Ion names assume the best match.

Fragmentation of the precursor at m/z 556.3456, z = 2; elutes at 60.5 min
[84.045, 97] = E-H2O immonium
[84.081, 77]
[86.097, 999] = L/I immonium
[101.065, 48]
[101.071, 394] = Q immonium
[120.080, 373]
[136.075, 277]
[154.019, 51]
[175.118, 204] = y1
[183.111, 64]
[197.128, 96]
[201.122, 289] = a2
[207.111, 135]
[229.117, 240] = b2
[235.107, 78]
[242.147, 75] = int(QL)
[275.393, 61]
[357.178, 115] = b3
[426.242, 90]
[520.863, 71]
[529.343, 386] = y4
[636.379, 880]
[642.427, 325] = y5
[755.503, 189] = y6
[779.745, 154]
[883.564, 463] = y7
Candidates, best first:
#1 VEQLLLQLR	almost certain, 99%
Mods: none; Precursor mass error: +0.5 ppm; Matched intensity: 61%; Backbone bonds with an ion: 5 of 8; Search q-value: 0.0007; Source protein: Trichocyst matrix protein (GSPATT00005948001, A0BZX9); Position in protein: 227-235; Observed mass: 1110.677 Da

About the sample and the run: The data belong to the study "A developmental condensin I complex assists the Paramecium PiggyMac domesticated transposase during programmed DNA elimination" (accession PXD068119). Sample species: Paramecium tetraurelia. The study asks how the Paramecium PiggyMac (Pgm) domesticated transposase and its PgmL partners are targeted during programmed DNA elimination. Proximity labelling proteomes of Pgm and PgmL4a revealed condensin I subunits, and immunoprecipitations of a developmental condensin tested its physical links to the cleavage machinery. Proteolytic enzyme: trypsin. The data come from timsTOF Pro 2.